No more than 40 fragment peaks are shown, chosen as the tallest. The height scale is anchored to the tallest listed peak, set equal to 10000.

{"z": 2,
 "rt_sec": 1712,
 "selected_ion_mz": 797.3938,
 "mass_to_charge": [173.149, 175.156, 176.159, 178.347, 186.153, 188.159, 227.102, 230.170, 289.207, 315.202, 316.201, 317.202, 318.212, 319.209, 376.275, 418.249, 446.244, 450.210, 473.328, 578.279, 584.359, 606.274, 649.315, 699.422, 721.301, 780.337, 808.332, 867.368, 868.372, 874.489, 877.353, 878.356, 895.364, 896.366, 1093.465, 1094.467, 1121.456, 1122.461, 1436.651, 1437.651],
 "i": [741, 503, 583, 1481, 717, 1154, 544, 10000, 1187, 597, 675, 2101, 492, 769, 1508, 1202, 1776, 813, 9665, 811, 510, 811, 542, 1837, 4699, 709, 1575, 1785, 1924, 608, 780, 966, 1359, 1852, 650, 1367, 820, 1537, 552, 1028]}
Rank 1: [+229.1629]-SEC[+57.0215]DSSPEPK[+229.1629] - 0.99
Modified residues: a TMT 6/10/11-plex tag on the N-terminus, carbamidomethylation on C3 and a TMT 6/10/11-plex tag on K10
Calculated monoisotopic mass: 1592.7758 Da
Backbone bonds with an ion: 8 of 9
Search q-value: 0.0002
Observed mass: 1592.773 Da
Ions assigned: 376.275 -> y1 +K[+229.1629], 473.328 -> y2 +P, 699.422 -> y4 +PE, 317.202 -> b1 +[+229.1629]-S, 446.244 -> b2 +E, 606.274 -> b3 +C[+57.0215], 721.301 -> b4 +D, 808.332 -> b5 +S, 895.364 -> b6 +S, 1121.456 -> b8 +PE, 584.359 -> y3-H2O, 877.353 -> b6-H2O, 289.207 -> a1, 418.249 -> a2, 578.279 -> a3, 780.337 -> a5, 867.368 -> a6, 1093.465 -> a8, 227.102 -> int(PE), 230.170 -> cleaved tag, 868.372 -> a6 iso1

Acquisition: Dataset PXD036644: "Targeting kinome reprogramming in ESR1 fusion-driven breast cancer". Species listed for the study: Homo sapiens and Mus musculus. Conditions of this sample: material: patient-derived xenograft tumor; clinical group: ER-positive breast cancer; fraction: 05. Proteins were proteolysed with trypsin. Mass spectrometer LTQ Orbitrap, fragmentation HCD.